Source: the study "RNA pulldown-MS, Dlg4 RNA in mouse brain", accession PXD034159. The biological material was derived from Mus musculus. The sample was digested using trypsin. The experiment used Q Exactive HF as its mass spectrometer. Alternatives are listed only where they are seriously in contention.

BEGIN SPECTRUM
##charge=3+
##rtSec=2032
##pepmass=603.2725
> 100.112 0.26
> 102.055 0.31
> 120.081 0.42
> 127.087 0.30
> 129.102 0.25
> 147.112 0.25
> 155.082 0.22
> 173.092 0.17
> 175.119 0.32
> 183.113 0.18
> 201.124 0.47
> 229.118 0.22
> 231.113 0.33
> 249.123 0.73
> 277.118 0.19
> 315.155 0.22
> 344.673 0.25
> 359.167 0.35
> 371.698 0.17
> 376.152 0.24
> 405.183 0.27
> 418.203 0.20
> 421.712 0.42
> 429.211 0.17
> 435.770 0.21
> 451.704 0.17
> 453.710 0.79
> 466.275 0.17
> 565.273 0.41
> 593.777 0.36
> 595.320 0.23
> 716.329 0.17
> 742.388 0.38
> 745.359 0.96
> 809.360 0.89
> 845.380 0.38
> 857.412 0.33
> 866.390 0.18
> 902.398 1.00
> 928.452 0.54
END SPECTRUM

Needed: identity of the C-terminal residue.
Arginine (R)

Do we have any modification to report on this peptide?
Yes, it is modified: oxidation on M11.

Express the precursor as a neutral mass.
1806.796 Da, the result of (m/z minus 1.00728) times 3.

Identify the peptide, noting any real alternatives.
1) SDRPPYEGPPM[Oxidation]FGGER 0.99

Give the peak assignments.
175.119 [y1]; 418.203 [y4]; 565.273 [y5]; 809.360 [y7]; 405.183 [y7++]; 453.710 [y8++]; 359.167 [b3]; 716.329 [b6]; 845.380 [b7]; 902.398 [b8]; 451.704 [b8++]; 745.359 [y7-CH4SO]; 421.712 [y8-CH4SO++]; 102.055 [immonium E]; 120.081 [immonium F]

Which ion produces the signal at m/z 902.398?
Ion: b8. m/z: 902.398. Corresponds to the first 8 residues (SDRPPYEG), charge 1+.

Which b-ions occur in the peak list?
b3, b6, b7 and b8.